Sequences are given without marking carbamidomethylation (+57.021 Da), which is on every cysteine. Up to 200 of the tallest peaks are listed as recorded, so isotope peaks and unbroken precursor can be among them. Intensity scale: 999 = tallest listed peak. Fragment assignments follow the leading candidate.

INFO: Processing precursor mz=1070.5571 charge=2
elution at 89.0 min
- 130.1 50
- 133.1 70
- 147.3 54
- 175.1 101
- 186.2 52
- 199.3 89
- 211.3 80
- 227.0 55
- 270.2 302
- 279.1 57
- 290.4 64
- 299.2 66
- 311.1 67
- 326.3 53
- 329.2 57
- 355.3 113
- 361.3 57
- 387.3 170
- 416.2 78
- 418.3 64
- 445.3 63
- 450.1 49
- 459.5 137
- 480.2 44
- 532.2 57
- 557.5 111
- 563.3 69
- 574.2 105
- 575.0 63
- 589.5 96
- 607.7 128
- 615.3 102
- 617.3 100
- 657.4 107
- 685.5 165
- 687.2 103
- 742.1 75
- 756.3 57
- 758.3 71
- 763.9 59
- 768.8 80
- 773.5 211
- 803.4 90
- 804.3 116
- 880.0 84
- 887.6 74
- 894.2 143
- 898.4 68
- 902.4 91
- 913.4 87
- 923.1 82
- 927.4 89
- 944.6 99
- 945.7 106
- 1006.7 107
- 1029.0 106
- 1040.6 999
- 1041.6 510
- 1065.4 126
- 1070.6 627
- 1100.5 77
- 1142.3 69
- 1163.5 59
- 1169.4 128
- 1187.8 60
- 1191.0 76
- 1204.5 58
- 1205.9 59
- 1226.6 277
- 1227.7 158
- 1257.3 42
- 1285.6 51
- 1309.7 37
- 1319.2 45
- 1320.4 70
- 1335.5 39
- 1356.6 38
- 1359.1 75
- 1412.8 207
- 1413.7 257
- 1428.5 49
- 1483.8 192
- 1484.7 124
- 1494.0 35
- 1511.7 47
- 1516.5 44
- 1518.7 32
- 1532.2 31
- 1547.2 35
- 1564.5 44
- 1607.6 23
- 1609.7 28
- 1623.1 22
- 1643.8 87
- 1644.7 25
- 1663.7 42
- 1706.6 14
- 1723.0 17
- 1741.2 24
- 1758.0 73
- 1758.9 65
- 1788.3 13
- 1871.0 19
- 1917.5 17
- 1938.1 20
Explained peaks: 175.1 (y1), 387.3 (y3), 557.5 (y5), 773.5 (y7), 1040.6 (y10), 1412.8 (y14), 1483.8 (y15), 1643.8 (y16), 1758.0 (y17), 1871.0 (y18), 199.3 (b2), 270.2 (b3), 657.4 (b6), 1100.5 (b11), 480.2 (b5-NH3), 355.3 (a4), 1938.1 (a20), 1226.6 (y12 or a13), 1041.6 (y10 13C), 1484.7 (y15 13C), 1644.7 (y16 13C), 1758.9 (y17 13C)
Call: VVAINCAGEGEPGLTDAVIVR, probability 0.99
Modifications: only the fixed ones
Monoisotopic mass: 2139.0994 Da
Precursor error: +0.1 ppm
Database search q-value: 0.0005
From protein: Titin isoform X1 (ttn.2, A0AC58GHF7)
Protein's organism: Danio rerio
Stretches of unproven order: G8-E11, P12-L14, T15-D16, A17-V18, I19-V20

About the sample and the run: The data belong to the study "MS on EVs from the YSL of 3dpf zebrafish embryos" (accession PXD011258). Organism: Danio rerio. Conditions of this sample: material: extracellular vesicles. Digestion: trypsin. Recorded with HCD fragmentation (instrument: LTQ Orbitrap). MS2 resolution: low (0.5 m/z tolerance).